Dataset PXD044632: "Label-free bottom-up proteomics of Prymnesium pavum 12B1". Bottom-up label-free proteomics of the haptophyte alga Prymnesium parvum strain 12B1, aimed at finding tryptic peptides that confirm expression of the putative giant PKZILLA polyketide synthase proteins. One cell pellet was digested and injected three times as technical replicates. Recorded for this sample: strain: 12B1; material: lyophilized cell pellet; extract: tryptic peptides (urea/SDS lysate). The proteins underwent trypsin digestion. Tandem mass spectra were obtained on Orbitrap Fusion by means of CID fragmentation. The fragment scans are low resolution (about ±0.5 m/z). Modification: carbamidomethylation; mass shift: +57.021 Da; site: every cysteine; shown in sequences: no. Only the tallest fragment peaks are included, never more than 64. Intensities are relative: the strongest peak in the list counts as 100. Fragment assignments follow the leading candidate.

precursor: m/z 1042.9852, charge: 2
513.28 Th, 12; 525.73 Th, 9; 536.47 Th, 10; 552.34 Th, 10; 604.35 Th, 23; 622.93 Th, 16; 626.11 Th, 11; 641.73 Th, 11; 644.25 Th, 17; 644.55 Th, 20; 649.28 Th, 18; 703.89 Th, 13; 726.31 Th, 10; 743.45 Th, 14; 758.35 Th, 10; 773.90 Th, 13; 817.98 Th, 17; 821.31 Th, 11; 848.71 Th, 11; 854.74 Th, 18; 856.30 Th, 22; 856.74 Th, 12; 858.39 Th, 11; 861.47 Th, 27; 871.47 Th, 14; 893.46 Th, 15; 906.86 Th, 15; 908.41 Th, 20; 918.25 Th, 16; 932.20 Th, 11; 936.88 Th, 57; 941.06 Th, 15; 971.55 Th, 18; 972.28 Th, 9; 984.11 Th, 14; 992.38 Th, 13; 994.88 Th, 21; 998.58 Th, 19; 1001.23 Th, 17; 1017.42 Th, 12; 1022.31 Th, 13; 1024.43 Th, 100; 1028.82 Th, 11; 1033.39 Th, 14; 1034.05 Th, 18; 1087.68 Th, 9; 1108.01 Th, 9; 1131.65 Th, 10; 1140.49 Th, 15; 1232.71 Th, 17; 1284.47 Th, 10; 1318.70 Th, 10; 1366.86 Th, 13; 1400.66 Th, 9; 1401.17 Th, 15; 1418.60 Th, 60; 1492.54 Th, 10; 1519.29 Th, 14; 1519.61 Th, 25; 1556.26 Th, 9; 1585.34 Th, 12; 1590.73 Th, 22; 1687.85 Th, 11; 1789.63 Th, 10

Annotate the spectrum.
513.28 y_5; 644.25 y_6 +M; 743.45 y_7 +V; 856.30 y_8 +I; 971.55 y_9 +D; 1131.65 y_10 +C; 1232.71 y_11 +T; 1418.60 y_13 +GE; 1519.61 y_14 +T; 1590.73 y_15 +A; 908.41 y_17++ +PQ; 936.88 y_18++ +G; 1687.85 b_16; 726.31 y_7-NH3; 1400.66 y_13-H2O; 649.28 b_7-H2O; 1034.05 p-H2O++

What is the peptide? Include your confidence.
IVGPQATGETCDIVMDHGGK (high, 99%)

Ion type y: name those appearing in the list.
y5, y6, y7, y8, y9, y10, y11, y13, y14, y15, y17 and y18.

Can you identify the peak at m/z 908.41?
For m/z 908.41, the assignment is y_17++: the last 17 residues (PQATGETCDIVMDHGGK), charge 2+.

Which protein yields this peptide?
ferredoxin--NADP(+) reductase (AB1Y20_018307, A0AB34JQG2), residues 88 to 107.